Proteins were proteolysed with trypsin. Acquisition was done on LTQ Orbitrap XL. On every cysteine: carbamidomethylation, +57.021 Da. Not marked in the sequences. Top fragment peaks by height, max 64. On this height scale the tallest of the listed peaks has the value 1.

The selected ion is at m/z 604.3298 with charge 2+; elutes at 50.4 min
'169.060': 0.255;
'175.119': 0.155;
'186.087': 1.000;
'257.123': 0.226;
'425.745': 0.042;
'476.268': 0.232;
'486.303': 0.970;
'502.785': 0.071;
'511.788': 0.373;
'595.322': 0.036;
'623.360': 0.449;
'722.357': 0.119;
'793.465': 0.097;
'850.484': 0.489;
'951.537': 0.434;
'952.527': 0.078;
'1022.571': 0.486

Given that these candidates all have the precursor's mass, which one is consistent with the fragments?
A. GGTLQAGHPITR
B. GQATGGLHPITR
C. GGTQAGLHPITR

Result: B, GQATGGLHPITR.

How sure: very strong
Peak assignments: 169.060 b2-NH3, 175.119 y1, 186.087 b2, 257.123 b3, 425.745 y8^2+, 476.268 y9^2+, 486.303 y4, 502.785 y10-H2O^2+, 511.788 y10^2+, 595.322 precursor-H2O^2+, 623.360 y5, 722.357 b8, 793.465 y7, 850.484 y8, 951.537 y9, 1022.571 y10